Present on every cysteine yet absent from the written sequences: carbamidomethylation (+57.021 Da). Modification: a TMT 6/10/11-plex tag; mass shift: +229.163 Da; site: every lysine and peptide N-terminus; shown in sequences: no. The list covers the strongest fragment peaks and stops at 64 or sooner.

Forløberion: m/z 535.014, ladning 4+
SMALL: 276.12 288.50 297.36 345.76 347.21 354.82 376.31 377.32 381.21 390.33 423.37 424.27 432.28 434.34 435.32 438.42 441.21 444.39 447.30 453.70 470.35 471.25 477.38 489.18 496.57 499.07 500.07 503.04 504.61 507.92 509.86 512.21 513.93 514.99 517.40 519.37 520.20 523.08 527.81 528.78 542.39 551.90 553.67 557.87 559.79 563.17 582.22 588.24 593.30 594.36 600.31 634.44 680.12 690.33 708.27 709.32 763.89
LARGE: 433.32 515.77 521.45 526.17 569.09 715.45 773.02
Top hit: GHTGERPYACADCGK
Certainty: confident
PTMs: only the fixed ones; Formula: C83[13C]8H143N25[15N]2O28S2; Explained intensity: 59%; Bonds covered: 6 of 14; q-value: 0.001; From protein: Zinc finger protein 668 (ZNF668, Q96K58); Organism: Homo sapiens
Ion assignments:
| m/z | ion |
|---|---|
| 297.36 | y3++ |
| 354.82 | y4++ |
| 376.31 | y1 |
| 377.32 | y1 13C |
| 433.32 | y2 |
| 453.70 | b10+++ |
| 477.38 | b11+++ |
| 515.77 | b12+++ |
| 569.09 | b13+++ |
| 582.22 | b4 |
| 593.30 | y3 |
| 594.36 | y3 13C |
| 680.12 | b10++ |
| 690.33 | y4-H2O |
| 708.27 | y4 |
| 709.32 | y4 13C |
| 715.45 | b11++ |
| 773.02 | b12++ |

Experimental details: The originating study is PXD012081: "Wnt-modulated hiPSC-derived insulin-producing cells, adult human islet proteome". Taxon: Homo sapiens. Sample details: run type: fraction series; material: hiPSC-derived pancreatic endocrine cells and adult pancreatic islets (mixed in TMT pool); extract: basic pH reversed-phase peptide fraction. Digestion of the proteins employed trypsin. Instrument: Orbitrap Fusion (fragmentation by CID). Fragment m/z values are accurate only to about 0.5.